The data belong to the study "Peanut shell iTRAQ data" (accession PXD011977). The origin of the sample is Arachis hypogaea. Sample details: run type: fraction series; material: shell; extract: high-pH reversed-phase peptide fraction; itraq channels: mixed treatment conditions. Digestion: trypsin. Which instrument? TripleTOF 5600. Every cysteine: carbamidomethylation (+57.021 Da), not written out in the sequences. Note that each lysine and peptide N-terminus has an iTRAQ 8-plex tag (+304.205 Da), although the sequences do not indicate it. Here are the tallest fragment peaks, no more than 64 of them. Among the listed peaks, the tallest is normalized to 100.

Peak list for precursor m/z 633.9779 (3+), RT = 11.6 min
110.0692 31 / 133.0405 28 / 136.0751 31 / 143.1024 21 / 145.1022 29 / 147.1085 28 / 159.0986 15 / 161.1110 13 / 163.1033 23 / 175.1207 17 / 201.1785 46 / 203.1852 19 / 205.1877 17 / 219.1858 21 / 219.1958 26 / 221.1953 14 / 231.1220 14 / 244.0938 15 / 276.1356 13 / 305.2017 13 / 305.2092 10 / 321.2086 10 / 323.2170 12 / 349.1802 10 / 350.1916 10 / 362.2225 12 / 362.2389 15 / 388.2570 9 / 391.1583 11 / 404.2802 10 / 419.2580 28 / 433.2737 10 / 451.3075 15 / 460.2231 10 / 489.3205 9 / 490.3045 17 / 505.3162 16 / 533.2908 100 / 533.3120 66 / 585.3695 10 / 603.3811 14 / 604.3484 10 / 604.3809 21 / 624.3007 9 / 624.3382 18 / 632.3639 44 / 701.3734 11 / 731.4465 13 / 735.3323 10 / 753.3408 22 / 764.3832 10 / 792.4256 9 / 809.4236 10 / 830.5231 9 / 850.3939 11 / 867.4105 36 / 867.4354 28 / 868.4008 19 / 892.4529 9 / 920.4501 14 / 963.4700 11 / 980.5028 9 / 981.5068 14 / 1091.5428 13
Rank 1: GGNVCQINEFQSSR
Match confidence: 0.99
Formula: C71[13C]7H126N25[15N]O27S
Calculated mass: 1898.9212 Da
Explained intensity: 32%
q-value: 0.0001
Protein: Subtilisin-like protease (Ahy_B04g073487, A0A444ZQI7)
Residues: 174-187
Taxon: Arachis hypogaea
Precursor neutral mass: 1898.912 Da
Order taken from the database: C5-Q6, F10-Q11
Fragment ions: y1 (175.1207); y3 (349.1802); y5 (624.3007); y6 (753.3408); y7 (867.4105); b1 (362.2389); b2 (419.2580); b3 (533.2908); b4 (632.3639); b6 (920.4501); y4-NH3 (460.2231); y6-H2O (735.3323); y8-NH3 (963.4700); a6 (892.4529); int NEF (391.1583); immonium C(cam) (133.0405); tag ion (305.2092)